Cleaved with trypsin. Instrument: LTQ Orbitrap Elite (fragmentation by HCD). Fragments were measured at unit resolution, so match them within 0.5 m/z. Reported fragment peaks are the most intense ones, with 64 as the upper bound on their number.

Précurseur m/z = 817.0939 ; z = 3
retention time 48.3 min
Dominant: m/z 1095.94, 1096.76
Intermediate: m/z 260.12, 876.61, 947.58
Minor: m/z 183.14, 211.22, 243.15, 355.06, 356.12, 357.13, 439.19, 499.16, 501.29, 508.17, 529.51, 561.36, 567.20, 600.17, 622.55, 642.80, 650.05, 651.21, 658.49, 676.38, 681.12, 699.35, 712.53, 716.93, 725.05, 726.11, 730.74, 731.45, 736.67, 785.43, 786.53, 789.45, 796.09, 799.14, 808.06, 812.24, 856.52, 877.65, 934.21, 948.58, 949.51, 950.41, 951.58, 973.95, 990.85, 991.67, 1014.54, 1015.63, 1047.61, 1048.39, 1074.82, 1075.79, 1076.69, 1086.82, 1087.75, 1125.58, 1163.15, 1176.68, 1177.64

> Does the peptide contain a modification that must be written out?
No, none to report.

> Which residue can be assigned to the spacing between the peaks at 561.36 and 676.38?
The residue mass of aspartate (D) is 115.03, which matches the gap of 115.02.

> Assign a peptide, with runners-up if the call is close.
  MQPLIDKYNGLTQASLDTELAK (confident, 99%)

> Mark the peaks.
561.36: y5
676.38: y6
789.45: y7
947.58: y9
1075.79: y10
1176.68: y11
934.21: y17^2+
990.85: y18^2+
1095.94: y20^2+
260.12: b2
357.13: b3
658.49: y6-H2O
1086.82: y20-H2O^2+
243.15: b2-NH3
730.74: y20^3+ or y14^2+
876.61: y8 or y16^2+
948.58: y9 isotope
1076.69: y10 isotope
1177.64: y11 isotope

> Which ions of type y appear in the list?
y5, y6, y7, y9, y10, y11, y17, y18 and y20.

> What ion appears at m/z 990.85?
The peak at m/z 990.85 comes from y18^2+, that is, the last 18 residues (IDKYNGLTQASLDTELAK), charge 2+.